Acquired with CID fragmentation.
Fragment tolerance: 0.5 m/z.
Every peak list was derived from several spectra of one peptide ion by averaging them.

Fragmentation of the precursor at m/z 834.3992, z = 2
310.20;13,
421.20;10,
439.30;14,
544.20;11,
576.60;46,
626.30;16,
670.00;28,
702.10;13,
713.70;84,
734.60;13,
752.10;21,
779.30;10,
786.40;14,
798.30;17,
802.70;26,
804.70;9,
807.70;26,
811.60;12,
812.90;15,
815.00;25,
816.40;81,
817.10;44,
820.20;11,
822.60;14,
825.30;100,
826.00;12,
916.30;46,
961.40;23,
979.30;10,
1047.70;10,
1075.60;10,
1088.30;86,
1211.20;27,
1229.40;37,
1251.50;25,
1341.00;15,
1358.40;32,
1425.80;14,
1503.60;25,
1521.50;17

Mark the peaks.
[(310.20, "y2"), (439.30, "y3"), (916.30, "y7"), (1088.30, "y9"), (1251.50, "y10"), (626.30, "y10^2"), (670.00, "y11^2"), (713.70, "y12^2"), (752.10, "b7"), (979.30, "b9"), (1229.40, "b11"), (1358.40, "b12"), (1521.50, "b13"), (961.40, "b9-H2O"), (1503.60, "b13-H2O"), (825.30, "p-H2O^2")]

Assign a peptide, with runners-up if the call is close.
1. EISSYGDNLLHEYK: near certain

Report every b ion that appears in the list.
b7, b9, b11, b12 and b13.

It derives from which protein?
Probable metalloprotease arx1 (arx1, O60180), residues 47 to 60.

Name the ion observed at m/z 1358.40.
The peak at m/z 1358.40 comes from b12, that is, the first 12 residues (EISSYGDNLLHE), charge 1+.